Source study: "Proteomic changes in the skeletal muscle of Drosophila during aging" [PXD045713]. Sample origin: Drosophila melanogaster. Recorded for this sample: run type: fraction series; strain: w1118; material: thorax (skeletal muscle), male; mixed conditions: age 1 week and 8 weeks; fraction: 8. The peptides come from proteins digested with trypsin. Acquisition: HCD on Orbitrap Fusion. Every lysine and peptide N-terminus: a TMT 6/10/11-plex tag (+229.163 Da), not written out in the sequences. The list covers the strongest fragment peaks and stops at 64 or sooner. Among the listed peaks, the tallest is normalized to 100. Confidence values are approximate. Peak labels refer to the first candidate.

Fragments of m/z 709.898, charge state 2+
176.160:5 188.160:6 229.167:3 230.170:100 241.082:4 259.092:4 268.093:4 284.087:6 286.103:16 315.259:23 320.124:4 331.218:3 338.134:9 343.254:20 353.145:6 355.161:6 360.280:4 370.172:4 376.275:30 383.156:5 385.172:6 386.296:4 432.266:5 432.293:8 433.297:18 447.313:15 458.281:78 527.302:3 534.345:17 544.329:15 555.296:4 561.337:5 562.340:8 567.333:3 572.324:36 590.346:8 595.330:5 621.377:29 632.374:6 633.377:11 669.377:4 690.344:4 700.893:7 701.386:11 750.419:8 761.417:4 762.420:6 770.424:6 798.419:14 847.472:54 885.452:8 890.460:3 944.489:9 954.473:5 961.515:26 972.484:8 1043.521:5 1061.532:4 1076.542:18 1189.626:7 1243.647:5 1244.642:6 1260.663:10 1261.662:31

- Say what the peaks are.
  - 230.17: tag ion
- 458.28: b2+
- 847.47: y6+
- 572.32: b3+
- 376.28: y1+
- 621.38: y4+
- 961.52: y7+
- 315.26: a1+
- 343.25: b1+
- 1076.54: y8+
- 534.35: y3+
- 544.33: a3+
- 447.31: y2+
- 798.42: b5+
- 701.39: precursor-NH3++
- 944.49: y7-NH3+
- 972.48: b7+
- 885.45: b6+
- 750.42: y5+
- 700.89: precursor-H2O++
- 770.42: a5+
- 954.47: b7-H2O+
- 1043.52: b8+
- 555.30: b3-NH3+
- 669.38: b4+

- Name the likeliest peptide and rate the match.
  1) IDNPESSAK (confidence 99%)

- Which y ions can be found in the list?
  y1, y2, y3, y4, y5, y6, y7 and y8.